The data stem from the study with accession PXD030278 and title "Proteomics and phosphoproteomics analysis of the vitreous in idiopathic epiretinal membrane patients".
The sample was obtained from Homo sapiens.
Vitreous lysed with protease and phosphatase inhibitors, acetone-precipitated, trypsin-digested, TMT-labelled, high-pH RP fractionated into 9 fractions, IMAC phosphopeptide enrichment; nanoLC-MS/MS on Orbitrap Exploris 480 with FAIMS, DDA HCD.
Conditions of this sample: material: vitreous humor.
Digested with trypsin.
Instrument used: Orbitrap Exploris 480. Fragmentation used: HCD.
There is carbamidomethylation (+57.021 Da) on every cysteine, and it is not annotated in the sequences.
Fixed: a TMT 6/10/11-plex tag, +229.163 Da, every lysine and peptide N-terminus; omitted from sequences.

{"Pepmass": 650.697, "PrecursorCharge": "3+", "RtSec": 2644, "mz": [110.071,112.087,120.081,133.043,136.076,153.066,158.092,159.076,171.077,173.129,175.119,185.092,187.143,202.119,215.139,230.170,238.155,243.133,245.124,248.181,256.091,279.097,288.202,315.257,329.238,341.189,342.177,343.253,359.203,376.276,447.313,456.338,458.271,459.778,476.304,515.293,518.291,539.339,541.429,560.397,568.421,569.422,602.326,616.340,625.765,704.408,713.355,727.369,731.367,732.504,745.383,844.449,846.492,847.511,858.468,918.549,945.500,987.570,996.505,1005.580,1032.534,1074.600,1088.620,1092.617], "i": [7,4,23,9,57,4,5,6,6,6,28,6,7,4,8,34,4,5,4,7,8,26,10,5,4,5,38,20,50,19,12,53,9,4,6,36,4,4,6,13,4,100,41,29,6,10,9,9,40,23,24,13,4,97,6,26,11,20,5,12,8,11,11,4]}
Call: LLIYDASSLE[Methyl]SGVPSR - 0.80
Measured neutral mass: 1949.069 Da
Peak labels:
y1: 175.119
y3: 359.203
y4: 458.271
y5: 515.293
y6: 602.326
y7: 745.383
y8: 858.468
y9: 945.500
y10: 1032.534
b1: 343.253
b2: 456.338
b3: 569.422
b5: 847.511
b6: 918.549
b7: 1005.580
b8: 1092.617
y1-NH3: 158.092
y2-NH3: 245.124
y3-H2O: 341.189
y3-NH3: 342.177
y7-H2O: 727.369
b7-H2O: 987.570
b8-H2O: 1074.600
a1: 315.257
a3: 541.429
internal-AS: 159.076
internal-PS: 185.092
internal-YD: 279.097
immonium R-NH3: 112.087
immonium Y: 136.076
whole tag: 230.170